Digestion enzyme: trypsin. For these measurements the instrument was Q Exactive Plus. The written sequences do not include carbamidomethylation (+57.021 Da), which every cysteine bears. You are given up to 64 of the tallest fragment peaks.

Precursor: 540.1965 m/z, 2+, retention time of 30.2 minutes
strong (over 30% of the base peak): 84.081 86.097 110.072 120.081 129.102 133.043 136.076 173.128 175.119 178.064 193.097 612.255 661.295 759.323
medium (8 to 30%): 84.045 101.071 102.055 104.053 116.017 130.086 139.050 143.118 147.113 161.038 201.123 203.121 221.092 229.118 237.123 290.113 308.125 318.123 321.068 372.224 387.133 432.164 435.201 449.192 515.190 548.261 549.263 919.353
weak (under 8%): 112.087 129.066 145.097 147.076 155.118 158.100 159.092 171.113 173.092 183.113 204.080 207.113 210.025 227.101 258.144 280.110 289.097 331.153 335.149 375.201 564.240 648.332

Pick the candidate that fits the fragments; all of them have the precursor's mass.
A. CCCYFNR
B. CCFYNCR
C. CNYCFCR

The answer is CCFYNCR, option B. The b and y ion matches total 4 for A, 7 for B and 3 for C.

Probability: 99%
Assignments:
* 112.087 = imm(R-NH3)
* 120.081 = imm(F)
* 133.043 = a1
* 136.076 = imm(Y)
* 175.119 = y1
* 318.123 = y2-NH3
* 321.068 = b2
* 335.149 = y2
* 432.164 = y3-NH3
* 449.192 = y3
* 612.255 = y4
* 759.323 = y5
* 919.353 = y6